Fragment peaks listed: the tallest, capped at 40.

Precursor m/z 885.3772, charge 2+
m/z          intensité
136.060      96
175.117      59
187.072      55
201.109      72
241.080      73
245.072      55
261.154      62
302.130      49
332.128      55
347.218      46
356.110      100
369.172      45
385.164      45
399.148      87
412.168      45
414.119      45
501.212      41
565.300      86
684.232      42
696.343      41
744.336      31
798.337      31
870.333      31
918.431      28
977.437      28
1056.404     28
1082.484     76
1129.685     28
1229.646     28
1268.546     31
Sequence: [Gln->pyro-Glu]-QEDANFSNNAMAEAFK
Confidence: 90%
Modifications: cyclisation to pyroglutamate on the N-terminus | Formula: C75H108N20O28S | Precursor error: +2.0 ppm | Cleavages seen: 5 of 15 | Residues whose order the peaks leave open: Q1-E2, A4-F6, S7-A10, A12-K16
Peak identities:
356.11 b3
565.30 y5
1082.48 y10
241.08 b2
332.13 int(MAE)
696.34 y6
1056.40 b10-H2O

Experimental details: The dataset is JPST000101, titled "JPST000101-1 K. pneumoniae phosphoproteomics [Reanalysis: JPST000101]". The sample was sourced from Klebsiella pneumoniae. Recorded for this sample: extract: phosphopeptide enrichment. Cleaved with trypsin. Instrument used: TripleTOF 5600.